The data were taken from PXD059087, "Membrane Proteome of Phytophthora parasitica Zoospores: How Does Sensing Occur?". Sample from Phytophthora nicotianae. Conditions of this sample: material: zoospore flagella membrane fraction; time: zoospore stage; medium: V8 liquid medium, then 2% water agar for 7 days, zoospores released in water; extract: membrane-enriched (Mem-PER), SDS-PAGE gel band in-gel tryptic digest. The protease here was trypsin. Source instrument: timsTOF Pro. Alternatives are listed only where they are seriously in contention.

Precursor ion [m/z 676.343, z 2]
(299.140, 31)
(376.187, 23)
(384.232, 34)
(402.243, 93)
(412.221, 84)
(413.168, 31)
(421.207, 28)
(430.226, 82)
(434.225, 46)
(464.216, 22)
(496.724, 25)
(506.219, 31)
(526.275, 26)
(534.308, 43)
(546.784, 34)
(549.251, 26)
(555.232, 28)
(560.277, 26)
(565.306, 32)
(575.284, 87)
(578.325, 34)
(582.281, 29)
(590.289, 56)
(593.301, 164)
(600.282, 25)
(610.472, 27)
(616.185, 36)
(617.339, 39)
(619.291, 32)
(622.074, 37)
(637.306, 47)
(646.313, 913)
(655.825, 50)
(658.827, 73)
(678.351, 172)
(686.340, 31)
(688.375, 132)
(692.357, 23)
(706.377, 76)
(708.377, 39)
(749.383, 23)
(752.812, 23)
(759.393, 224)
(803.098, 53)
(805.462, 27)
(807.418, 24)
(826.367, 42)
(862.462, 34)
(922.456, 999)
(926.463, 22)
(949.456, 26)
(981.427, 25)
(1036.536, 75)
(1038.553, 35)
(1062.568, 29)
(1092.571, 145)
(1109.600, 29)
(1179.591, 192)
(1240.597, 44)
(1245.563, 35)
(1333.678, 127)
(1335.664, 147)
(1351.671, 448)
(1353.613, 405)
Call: TASGIYLPDAESK
Match probability: 99%
Also possible: -
Matched intensity: 62%
Stretches of unproven order: T1-A2, G4-I5, A10-K13
Annotation: y_4 = 434.225, y_5 = 549.251, y_6 = 646.313, y_7 = 759.393, y_8 = 922.456, y_10 = 1092.571, y_10^2 = 546.784, y_11 = 1179.591, y_11^2 = 590.289, b_5 = 430.226, b_6 = 593.301, b_7 = 706.377, b_4-H2O = 299.140, b_5-H2O = 412.221, b_6-H2O = 575.284, b_7-H2O = 688.375, p = 1351.671, internal PDAE = 413.168, internal SGIY = 421.207